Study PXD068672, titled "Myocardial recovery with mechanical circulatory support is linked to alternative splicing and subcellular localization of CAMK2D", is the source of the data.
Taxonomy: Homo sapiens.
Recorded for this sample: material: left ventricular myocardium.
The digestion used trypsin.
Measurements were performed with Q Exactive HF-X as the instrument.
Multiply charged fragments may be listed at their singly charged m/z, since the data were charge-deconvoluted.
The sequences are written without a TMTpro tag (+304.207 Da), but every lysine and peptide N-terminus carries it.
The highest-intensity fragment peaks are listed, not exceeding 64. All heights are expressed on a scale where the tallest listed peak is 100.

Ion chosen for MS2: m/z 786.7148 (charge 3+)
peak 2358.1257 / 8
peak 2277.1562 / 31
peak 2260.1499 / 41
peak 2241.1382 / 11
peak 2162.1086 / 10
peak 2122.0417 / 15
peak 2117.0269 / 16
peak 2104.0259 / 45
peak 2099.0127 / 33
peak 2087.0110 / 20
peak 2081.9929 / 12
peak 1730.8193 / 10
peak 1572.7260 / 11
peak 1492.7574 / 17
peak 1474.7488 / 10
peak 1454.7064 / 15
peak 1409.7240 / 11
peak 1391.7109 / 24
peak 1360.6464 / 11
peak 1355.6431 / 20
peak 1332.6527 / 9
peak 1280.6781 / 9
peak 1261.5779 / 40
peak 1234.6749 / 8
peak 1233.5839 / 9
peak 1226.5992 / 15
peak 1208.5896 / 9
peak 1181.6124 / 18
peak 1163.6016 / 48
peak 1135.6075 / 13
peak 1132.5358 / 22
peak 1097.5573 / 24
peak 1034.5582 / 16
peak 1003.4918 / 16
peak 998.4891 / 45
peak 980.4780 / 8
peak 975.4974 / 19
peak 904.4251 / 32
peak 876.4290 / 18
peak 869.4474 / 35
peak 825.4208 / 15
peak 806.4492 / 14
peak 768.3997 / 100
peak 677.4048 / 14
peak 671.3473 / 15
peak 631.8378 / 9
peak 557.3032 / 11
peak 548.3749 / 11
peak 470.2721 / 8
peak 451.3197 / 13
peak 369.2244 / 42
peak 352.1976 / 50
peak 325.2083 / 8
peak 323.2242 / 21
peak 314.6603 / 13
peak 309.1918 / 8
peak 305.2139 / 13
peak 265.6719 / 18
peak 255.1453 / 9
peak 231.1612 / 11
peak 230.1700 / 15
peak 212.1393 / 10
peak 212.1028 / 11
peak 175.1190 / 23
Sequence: RS[+79.9663]FEVEEVETPNSTPPR
Estimated confidence: 99%
PTMs: phosphorylation on S2
Formula: C92[13C]7H158N25[15N]2O37P
Calculated mass: 2357.1225 Da
Mass error: +0.0 ppm
Explained intensity: 68%
Cleavages seen: 14 of 16
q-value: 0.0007
Source protein: Septin-9 (SEPTIN9, Q9UHD8)
Residues: 29-45
Species: Homo sapiens
Measured neutral mass: 2357.123 Da
Peak annotations:
y7+: 768.3997
y3-NH3+: 352.1976
b7-H3PO4+: 1163.6016
y9+: 998.4891
y3+: 369.2244
b7+: 1261.5779
y8+: 869.4474
b4+: 904.4251
y10+: 1097.5573
b9-H3PO4+: 1391.7109
y1+: 175.1190
b6+: 1132.5358
y12+: 1355.6431
a5+: 975.4974
a4+: 876.4290
b2-H3PO4++: 265.6719
b10-H3PO4+: 1492.7574
b5+: 1003.4918
b6-H3PO4+: 1034.5582
y6+: 671.3473
y11+: 1226.5992
y13+: 1454.7064
b3-H3PO4+: 677.4048
b4-H3PO4+: 806.4492
tag ion: 305.2139
b2++: 314.6603
int(PN): 212.1028
b10-H2O+: 1572.7260
b1++: 231.1612
y5+: 557.3032
b8+: 1360.6464
y15+: 1730.8193
y11-H2O+: 1208.5896
a8+: 1332.6527
a7+: 1233.5839
b8-H3PO4++: 631.8378
y2-NH3+: 255.1453
precursor+: 2358.1257
y4+: 470.2721
y9-H2O+: 980.4780